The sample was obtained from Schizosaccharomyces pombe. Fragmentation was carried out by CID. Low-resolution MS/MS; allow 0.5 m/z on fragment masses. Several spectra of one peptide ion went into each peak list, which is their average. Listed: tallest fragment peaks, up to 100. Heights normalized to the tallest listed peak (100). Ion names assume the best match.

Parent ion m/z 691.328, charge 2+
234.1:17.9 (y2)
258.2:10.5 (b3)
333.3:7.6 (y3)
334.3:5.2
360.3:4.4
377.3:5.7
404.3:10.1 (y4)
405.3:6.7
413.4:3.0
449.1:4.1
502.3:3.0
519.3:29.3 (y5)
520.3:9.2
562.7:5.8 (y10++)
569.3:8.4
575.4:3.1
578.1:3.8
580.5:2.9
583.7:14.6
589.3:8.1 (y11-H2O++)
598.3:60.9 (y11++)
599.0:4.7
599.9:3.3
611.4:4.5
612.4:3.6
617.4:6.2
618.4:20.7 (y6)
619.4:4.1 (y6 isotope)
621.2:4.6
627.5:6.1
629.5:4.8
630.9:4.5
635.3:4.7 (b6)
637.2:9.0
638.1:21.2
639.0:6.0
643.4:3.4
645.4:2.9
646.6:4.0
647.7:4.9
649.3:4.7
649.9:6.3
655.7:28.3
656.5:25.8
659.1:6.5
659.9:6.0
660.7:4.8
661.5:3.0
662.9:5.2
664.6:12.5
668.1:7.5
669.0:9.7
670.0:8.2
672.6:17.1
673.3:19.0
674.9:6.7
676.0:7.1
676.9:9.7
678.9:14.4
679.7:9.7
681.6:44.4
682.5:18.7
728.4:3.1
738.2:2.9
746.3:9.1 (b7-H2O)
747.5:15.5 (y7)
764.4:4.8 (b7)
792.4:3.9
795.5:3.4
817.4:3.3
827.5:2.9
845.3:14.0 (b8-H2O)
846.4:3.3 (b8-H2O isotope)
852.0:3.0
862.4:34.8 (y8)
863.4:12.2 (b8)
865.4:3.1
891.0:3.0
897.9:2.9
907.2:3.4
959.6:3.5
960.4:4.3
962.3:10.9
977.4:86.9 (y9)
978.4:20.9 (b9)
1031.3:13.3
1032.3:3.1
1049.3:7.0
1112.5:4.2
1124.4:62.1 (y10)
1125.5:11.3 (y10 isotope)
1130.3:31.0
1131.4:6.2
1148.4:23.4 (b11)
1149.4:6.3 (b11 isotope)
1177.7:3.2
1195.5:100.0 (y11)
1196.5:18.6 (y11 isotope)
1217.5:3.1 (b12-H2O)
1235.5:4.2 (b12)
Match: SVAFDDEVDAVSK
How sure: 0.99
Elemental formula: C59H92N14O24
Species: Schizosaccharomyces pombe
Order taken from the database: S1-V2